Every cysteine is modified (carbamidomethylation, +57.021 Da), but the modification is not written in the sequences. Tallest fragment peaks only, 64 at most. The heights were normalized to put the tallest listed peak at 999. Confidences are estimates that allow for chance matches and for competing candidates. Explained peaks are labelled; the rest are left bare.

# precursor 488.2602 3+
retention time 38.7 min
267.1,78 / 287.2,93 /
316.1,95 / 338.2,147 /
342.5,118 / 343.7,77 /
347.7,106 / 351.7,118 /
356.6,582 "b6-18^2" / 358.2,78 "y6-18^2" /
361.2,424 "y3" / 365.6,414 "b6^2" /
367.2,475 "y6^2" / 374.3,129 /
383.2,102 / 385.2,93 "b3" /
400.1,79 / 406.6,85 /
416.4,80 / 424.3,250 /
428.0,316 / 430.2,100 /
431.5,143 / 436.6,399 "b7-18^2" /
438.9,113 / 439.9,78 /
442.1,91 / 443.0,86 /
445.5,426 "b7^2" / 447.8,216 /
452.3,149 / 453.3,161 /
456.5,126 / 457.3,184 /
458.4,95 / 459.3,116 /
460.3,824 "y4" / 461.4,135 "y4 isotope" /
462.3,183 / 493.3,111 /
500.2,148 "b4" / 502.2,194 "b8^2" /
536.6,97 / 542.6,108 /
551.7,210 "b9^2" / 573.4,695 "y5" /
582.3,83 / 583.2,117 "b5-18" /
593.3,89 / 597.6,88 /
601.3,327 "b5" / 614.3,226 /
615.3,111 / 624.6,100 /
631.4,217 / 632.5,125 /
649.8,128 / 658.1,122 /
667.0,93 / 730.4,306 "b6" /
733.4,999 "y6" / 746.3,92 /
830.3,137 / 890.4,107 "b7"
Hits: {"VREDTECLVTIK": "firm, 99%"}
Theoretical neutral mass: 1461.7497 Da; Mass error: +6.2 ppm; Intensity explained: 55%; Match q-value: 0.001; From protein: Microtubule cross-linking factor 1 (Mtcl1, Q3UHU5); Protein positions: 799-810; Species: Mus musculus; Measured neutral mass: 1461.759 Da

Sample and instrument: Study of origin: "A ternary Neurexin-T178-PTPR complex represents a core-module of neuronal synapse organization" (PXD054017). The study's record names Mus musculus and Rattus norvegicus. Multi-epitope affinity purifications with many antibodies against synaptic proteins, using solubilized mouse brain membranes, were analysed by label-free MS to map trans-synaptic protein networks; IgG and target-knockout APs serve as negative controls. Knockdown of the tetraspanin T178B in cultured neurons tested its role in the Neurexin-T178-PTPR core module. Digested with trypsin. Fragmented using CID. MS2 resolution: low (0.5 m/z tolerance).